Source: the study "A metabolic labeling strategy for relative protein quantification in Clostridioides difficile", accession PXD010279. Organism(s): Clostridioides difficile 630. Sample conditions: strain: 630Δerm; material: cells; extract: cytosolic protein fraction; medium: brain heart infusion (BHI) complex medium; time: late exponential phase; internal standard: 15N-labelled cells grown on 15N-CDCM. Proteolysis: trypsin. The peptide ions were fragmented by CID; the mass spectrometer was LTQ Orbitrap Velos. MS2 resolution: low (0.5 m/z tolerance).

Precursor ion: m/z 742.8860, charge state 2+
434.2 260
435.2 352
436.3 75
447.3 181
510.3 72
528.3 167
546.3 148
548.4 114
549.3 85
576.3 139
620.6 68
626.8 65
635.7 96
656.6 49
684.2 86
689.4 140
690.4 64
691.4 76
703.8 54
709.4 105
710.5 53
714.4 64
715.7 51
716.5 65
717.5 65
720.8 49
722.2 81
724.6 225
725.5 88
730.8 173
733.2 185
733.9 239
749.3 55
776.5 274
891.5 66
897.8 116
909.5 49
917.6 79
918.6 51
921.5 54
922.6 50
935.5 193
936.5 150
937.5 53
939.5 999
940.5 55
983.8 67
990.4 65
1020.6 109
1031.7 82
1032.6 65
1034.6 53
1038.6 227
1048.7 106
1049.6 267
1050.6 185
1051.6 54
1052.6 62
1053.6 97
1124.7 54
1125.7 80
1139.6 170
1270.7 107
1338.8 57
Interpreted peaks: 576.3 [y5+], 689.4 [y6+ +L], 776.5 [y7+ +S], 939.5 [y8+ +Y], 1270.7 [y11+ +MTV], 546.3 [b5+], 709.4 [b6+ +Y], 909.5 [b8+ +SL], 1338.8 [b12+], 921.5 [y8-H2O+], 528.3 [b5-H2O+], 691.4 [b6-H2O+], 891.5 [b8-H2O+], 447.3 [b4+ or y4+], 1020.6 [b9-H2O+ or y9-H2O+], 1038.6 [y9+ or b9+], 1139.6 [y10+ or b10+], 733.9 [parent-H2O++], 690.4 [y6+ isotope], 710.5 [b6+ isotope], 940.5 [y8+ isotope]
Suggested sequence: ITMTVYSLETAQK
Est. probability: 0.99
Elemental formula: C65H109N15O22S; Error: -1.2 ppm; Intensity explained: 44%; Backbone bonds with an ion: 6 of 12; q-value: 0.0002; Measured neutral mass: 1483.757 Da